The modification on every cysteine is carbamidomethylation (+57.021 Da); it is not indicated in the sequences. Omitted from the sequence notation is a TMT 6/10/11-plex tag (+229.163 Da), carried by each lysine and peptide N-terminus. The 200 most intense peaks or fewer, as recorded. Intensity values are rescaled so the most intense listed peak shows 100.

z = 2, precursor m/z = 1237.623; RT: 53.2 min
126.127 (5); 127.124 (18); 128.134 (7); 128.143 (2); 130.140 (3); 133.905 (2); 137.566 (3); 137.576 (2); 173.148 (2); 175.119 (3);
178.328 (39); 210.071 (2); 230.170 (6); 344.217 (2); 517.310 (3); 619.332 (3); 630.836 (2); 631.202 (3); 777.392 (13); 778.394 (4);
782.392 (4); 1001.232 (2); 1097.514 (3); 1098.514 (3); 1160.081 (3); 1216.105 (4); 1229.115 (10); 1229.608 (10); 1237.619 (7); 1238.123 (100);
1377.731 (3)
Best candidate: NSSTYWEGKADMETLQR
ID confidence: highly likely
Chemical formula: C101[13C]8H170N26[15N]2O35S; Theoretical neutral mass: 2473.2313 Da; Intensity explained: 39%; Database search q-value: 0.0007; Observed mass: 2473.231 Da; Order not shown by the fragments: S2-T4, W6-E7, G8-D11, M12-E13, T14-Q16
Assignments: y1 = 175.119, y4 = 517.310, y6 = 777.392, y10 = 1377.731, b1 = 344.217, b4 = 619.332, b5 = 782.392, b7 = 1097.514, precursor-NH3++ = 1229.115, precursor++ = 1237.619, intact tag = 230.170, tag reporter = 126.127, tag reporter = 127.124, tag reporter = 128.134, tag reporter = 130.140, y6 13C = 778.394, b7 13C = 1098.514, precursor-NH3++ 13C = 1229.608

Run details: Species of origin: Homo sapiens. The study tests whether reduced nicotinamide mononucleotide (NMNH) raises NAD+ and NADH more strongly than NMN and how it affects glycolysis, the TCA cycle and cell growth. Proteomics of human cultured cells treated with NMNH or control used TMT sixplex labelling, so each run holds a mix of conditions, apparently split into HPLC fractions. The enzyme used for digestion was trypsin. Which instrument and fragmentation? Orbitrap Fusion Lumos and HCD.